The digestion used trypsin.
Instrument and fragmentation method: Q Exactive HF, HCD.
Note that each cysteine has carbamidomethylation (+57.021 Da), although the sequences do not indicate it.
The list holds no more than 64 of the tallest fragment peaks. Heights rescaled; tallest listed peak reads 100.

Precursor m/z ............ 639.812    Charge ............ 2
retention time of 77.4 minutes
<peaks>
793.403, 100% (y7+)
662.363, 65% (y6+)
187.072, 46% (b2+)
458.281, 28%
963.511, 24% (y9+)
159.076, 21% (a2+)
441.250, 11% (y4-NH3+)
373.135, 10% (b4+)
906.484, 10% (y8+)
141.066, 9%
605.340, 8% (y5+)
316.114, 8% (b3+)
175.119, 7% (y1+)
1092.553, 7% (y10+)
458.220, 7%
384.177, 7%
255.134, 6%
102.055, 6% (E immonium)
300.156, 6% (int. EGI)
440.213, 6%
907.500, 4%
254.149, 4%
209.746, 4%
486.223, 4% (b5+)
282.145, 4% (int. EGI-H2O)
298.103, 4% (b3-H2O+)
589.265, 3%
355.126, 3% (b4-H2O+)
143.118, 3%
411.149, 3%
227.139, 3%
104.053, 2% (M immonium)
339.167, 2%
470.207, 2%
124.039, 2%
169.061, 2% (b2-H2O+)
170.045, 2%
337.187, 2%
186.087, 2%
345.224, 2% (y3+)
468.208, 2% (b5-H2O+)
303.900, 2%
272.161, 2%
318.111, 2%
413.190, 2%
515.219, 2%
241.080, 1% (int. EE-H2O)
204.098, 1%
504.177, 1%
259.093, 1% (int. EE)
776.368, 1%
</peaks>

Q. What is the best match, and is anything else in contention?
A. GEEGIMGFP[Oxidation]GIR
Confidence: very strong, 99%

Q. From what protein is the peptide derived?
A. Collagen alpha-2(IV) chain (Col4a2, P08122), residues 291 to 302.

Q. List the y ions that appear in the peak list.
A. y1, y3, y5, y6, y7, y8, y9 and y10.